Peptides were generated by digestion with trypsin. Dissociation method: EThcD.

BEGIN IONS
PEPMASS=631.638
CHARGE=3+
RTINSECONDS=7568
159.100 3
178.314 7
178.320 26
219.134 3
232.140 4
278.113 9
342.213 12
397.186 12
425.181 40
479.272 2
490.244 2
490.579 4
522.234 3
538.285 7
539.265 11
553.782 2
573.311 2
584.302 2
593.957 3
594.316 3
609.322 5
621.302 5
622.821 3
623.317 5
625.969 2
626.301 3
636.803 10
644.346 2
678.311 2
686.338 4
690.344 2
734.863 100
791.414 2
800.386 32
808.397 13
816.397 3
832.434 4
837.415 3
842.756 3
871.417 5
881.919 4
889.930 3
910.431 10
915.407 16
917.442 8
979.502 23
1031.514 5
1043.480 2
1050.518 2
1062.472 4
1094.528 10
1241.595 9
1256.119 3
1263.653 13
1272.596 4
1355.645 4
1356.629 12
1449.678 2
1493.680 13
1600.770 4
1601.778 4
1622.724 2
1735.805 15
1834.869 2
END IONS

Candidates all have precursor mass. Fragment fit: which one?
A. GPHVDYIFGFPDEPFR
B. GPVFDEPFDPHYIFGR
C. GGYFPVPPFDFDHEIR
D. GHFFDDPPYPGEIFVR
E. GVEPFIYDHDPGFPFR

Which one? C, GGYFPVPPFDFDHEIR. Matched b, y, c and z fragment ions: 5 for A, 4 for B, 28 for C, 3 for D and 3 for E.

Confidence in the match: almost certain
Matched peaks:
ion	m/z
y6	816.397
y10	1272.596
y10++	636.803
y11++	686.338
y12++	734.863
y13++	808.397
y14++	889.930
z1	159.100
z4	538.285
z6	800.386
z7	915.407
z8	1062.472
z11	1355.645
z14++	881.919
z15++	910.431
b3	278.113
b4	425.181
b5	522.234
b6	621.302
c5	539.265
c8	832.434
c9	979.502
c10	1094.528
c11	1241.595
c12	1356.629
c13	1493.680
c14	1622.724
c15	1735.805
z13+H	1600.770
a4	397.186
z13+H 13C	1601.778